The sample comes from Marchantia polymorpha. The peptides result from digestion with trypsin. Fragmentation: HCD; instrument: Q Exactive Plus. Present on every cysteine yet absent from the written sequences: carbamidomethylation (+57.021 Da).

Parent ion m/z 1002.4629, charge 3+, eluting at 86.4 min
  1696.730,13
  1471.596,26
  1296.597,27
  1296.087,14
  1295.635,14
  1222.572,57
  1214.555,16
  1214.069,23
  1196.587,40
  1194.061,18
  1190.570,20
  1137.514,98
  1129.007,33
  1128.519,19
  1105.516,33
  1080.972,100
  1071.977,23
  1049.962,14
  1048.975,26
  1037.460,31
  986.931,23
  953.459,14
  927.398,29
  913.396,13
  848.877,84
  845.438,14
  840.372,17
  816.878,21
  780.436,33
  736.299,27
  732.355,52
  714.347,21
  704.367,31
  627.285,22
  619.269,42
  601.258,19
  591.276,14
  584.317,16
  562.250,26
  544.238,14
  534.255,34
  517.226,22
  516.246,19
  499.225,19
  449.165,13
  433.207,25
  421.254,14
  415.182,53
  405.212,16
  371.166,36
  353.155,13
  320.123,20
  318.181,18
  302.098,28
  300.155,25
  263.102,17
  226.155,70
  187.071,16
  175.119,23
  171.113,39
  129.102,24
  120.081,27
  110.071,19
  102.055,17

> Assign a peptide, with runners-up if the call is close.
LGEDFGIISTFEPKPM(+15.99)QGDWNGAGAHTN
How sure: 95%
Lower-ranked matches: -

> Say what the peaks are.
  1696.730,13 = y16
  1471.596,26 = y14
  1296.597,27 = y24 2+ M+1
  1296.087,14 = y24 2+
  1295.635,14 = ?
  1222.572,57 = y23 2+
  1214.555,16 = ?
  1214.069,23 = y23-NH3 2+
  1196.587,40 = ?
  1194.061,18 = y22 2+
  1190.570,20 = y23-CH4SO 2+
  1137.514,98 = y21 2+
  1129.007,33 = y21-NH3 2+
  1128.519,19 = y21-H2O 2+
  1105.516,33 = y21-CH4SO 2+
  1080.972,100 = y20 2+
  1071.977,23 = y20-H2O 2+
  1049.962,14 = ?
  1048.975,26 = y20-CH4SO 2+
  1037.460,31 = y19 2+
  986.931,23 = y18 2+
  953.459,14 = ?
  927.398,29 = y9
  913.396,13 = y17 2+
  848.877,84 = y16 2+
  845.438,14 = b8
  840.372,17 = y16-NH3 2+
  816.878,21 = y16-CH4SO 2+
  780.436,33 = ?
  736.299,27 = y14 2+
  732.355,52 = b7
  714.347,21 = b7-H2O
  704.367,31 = ?
  627.285,22 = y7
  619.269,42 = b6
  601.258,19 = b6-H2O
  591.276,14 = a6
  584.317,16 = ?
  562.250,26 = b5
  544.238,14 = b5-H2O
  534.255,34 = a5
  517.226,22 = ?
  516.246,19 = ?
  499.225,19 = y5
  449.165,13 = internal-GEDF
  433.207,25 = internal-DFGI
  421.254,14 = ?
  415.182,53 = b4
  405.212,16 = ?
  371.166,36 = y3
  353.155,13 = y3-H2O
  320.123,20 = internal-DFG
  318.181,18 = internal-FGI
  302.098,28 = internal-GED
  300.155,25 = b3
  263.102,17 = internal-DF
  226.155,70 = internal-PK
  187.071,16 = internal-GE
  175.119,23 = ?
  171.113,39 = b2
  129.102,24 = ?
  120.081,27 = immonium F
  110.071,19 = immonium H
  102.055,17 = immonium E

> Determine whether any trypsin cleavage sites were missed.
Count: 0.

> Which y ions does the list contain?
y3, y5, y7, y9, y14, y16, y17, y18, y19, y20, y21, y22, y23 and y24.

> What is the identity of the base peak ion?
m/z 1080.972 = y20 2+; the last 20 residues (STFEPKPMQGDWNGAGAHTN), charge 2+.